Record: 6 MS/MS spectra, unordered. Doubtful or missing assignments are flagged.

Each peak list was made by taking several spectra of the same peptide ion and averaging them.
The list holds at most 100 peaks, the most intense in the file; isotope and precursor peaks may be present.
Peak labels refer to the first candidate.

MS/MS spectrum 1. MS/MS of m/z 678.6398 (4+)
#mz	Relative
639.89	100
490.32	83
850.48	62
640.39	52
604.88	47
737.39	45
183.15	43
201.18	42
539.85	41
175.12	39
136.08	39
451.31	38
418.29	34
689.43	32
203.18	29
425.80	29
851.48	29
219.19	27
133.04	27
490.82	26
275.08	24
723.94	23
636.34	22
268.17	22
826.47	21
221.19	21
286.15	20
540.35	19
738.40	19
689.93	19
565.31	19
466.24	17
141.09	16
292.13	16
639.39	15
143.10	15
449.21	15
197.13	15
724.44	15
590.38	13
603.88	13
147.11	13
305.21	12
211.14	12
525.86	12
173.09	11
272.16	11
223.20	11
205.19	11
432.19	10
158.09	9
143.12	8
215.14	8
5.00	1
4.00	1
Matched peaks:
133.04 → imm C(cam)
136.08 → imm Y
158.09 → y1-NH3
173.09 → internal-TA
175.12 → y1
183.15 → internal-PI-CO
197.13 → internal-IT-H2O
211.14 → internal-PI
215.14 → internal-IT
272.16 → internal-TAV
275.08 → internal-C(cam)N
286.15 → y2-NH3
292.13 → internal-YQ
305.21 → intact tag
418.29 → b1
425.80 → b2^2
449.21 → y3-NH3
466.24 → y3
490.32 → b3^2
490.82 → b3^2 M+1
539.85 → b4^2
540.35 → b4^2 M+1
565.31 → y4
636.34 → y5
639.89 → b6^2
640.39 → b6^2 M+1
689.43 → b7^2
689.93 → b7^2 M+1
737.39 → y6
738.40 → y6 M+1
826.47 → b9^2
850.48 → y7
851.48 → y7 M+1
Likeliest peptide: (itraq8)-LK(itraq8)EVEAVC(cam)NPIITAVYQR, probability 99%
Mods: an iTRAQ 8-plex tag on the N-terminus, an iTRAQ 8-plex tag on K2 and carbamidomethylation on C8

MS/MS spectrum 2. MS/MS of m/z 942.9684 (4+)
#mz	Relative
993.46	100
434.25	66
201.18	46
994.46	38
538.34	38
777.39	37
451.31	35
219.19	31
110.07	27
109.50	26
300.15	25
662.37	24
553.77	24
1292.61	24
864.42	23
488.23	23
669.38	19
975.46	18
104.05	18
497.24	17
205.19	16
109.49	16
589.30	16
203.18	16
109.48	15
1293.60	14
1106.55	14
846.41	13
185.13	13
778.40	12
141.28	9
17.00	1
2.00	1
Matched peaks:
104.05 → imm M
110.07 → imm H
185.13 → internal-LA
300.15 → internal-LAD
434.25 → b1
451.31 → y1
538.34 → y2
662.37 → b3
669.38 → y3
777.39 → b4
778.40 → b4 M+1
846.41 → b5-H2O
864.42 → b5
975.46 → b6-H2O
993.46 → b6
994.46 → b6 M+1
1106.55 → b7
1292.61 → b9
1293.60 → b9 M+1
Likeliest peptide: (itraq8)-EVEDSELADVAAVSAGNNHEVGSMIAEAMSK(itraq8), probability 90%
Mods: an iTRAQ 8-plex tag on the N-terminus and an iTRAQ 8-plex tag on K31
Protein match: Chaperonin 60 subunit beta 2, chloroplastic (CPN60B2, Q9LJE4)
Position in protein: 188-218
Protein's organism: Arabidopsis thaliana

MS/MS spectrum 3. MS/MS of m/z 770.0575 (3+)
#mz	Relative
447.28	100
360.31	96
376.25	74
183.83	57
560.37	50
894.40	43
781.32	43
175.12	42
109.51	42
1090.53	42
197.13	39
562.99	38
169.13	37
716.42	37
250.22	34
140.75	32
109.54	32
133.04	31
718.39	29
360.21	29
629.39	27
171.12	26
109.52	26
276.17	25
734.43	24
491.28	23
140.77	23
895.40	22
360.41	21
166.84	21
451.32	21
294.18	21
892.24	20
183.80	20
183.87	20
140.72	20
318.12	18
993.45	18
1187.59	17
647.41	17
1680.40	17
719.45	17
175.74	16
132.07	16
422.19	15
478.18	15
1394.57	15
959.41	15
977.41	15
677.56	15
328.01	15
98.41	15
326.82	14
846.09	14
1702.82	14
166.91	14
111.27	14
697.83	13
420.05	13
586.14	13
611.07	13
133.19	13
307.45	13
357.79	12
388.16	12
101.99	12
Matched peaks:
133.04 → imm C(cam)
175.12 → y1
294.18 → internal-PPV
318.12 → y2-NH3
376.25 → b1
422.19 → y3
447.28 → b2
560.37 → b3
629.39 → b4-H2O
647.41 → b4
716.42 → b5-H2O
734.43 → b5
781.32 → y6
894.40 → y7
895.40 → y7 M+1
993.45 → y8
1090.53 → y9
1187.59 → y10
Likeliest peptide: (itraq8)-AAISSLNC(cam)PPVITEESC(cam)R, probability 99%
Mods: an iTRAQ 8-plex tag on the N-terminus, carbamidomethylation on C8 and carbamidomethylation on C17
Protein match: Phosphoglycerate mutase-like protein 1 (At5g64460, Q9FGF0)
Position in protein: 117-134
Protein's organism: Arabidopsis thaliana

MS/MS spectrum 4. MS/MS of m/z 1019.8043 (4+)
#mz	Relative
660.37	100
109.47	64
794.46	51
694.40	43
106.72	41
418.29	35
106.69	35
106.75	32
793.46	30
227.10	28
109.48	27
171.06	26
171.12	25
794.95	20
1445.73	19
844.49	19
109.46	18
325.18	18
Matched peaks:
227.10 → internal-PE
325.18 → internal-PVQ
418.29 → b1
660.37 → y6
694.40 → b3
793.46 → b4
794.46 → b9^2
794.95 → b9^2 M+1
844.49 → y8
1445.73 → y13
Likeliest peptide: (itraq8)-LFEVFASGK(itraq8)PVQFTAESLAPEFNNAIPSSLTR, probability 60%

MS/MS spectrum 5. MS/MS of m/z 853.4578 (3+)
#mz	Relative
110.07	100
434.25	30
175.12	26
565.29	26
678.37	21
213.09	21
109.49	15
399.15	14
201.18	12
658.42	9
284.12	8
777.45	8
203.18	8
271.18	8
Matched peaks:
110.07 → imm H
175.12 → y1
213.09 → internal-PD
271.18 → y2-NH3
284.12 → internal-PDA
399.15 → internal-PDAD
434.25 → b1
565.29 → b2
658.42 → y6
678.37 → b3
777.45 → b4
Likeliest peptide: (itraq8)-EMIVVHPDADFLNDITGVLR, probability 90%
Mods: an iTRAQ 8-plex tag on the N-terminus
Protein match: Isoleucine--tRNA ligase, cytoplasmic (At4g10320, F4JLM5)
Position in protein: 874-893
Protein's organism: Arabidopsis thaliana

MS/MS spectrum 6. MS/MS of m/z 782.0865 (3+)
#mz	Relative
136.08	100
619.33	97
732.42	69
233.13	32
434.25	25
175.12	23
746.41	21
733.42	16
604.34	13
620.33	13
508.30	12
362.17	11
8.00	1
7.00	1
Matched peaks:
136.08 → imm Y
175.12 → y1
362.17 → internal-PYT
434.25 → b1
604.34 → y6
619.33 → b3
620.33 → b3 M+1
732.42 → b4
733.42 → b4 M+1
746.41 → y8
Likeliest peptide: (itraq8)-EGQIYLASPYTAAASALTGR, probability 90%
Mods: an iTRAQ 8-plex tag on the N-terminus
Protein match: 3-isopropylmalate dehydratase large subunit, chloroplastic (IIL1, Q94AR8)
Position in protein: 481-500
Protein's organism: Arabidopsis thaliana

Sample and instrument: Origin (species): Arabidopsis thaliana. Fragmentation: HCD.